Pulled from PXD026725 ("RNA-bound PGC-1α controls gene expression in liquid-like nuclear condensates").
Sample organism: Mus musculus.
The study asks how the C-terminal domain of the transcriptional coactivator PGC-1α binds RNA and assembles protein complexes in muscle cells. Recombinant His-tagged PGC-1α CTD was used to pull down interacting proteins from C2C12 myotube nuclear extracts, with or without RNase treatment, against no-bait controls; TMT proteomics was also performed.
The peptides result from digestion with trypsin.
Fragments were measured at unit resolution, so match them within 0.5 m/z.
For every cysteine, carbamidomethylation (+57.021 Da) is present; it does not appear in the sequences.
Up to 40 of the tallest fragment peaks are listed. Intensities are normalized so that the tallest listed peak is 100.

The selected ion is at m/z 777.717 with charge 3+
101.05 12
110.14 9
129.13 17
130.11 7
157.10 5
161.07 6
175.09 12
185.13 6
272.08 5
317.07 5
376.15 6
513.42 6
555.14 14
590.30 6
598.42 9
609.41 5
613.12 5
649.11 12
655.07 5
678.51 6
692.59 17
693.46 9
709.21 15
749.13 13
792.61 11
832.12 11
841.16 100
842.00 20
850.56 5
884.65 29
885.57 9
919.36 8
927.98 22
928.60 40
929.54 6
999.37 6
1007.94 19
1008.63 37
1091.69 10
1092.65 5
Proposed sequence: TSQCSSPSLSTSPGSPTRPQIR
Confidence: 99%
Also possible: n/a
Modified residues: only the fixed ones | Calculated mass: 2330.1285 Da | Explained intensity: 59% | Neutral mass: 2330.129 Da | Order not shown by the fragments: T1-Q3, S12-R18, P19-I21
Assigned peaks:
- 157.10: y1-H2O
- 161.07: a2
- 175.09: y1
- 317.07: b3
- 513.42: y4
- 555.14: y10++ or y16-H2O+++
- 598.42: y11++
- 649.11: y12++
- 692.59: y13++
- 709.21: y20-H2O+++
- 749.13: y14++
- 792.61: y15++
- 832.12: b17++ or y16-H2O++
- 841.16: y16++
- 850.56: y7-NH3
- 884.65: y17++
- 927.98: y18++
- 1007.94: y19++
- 1091.69: y10-NH3
- 1092.65: y10-NH3 13C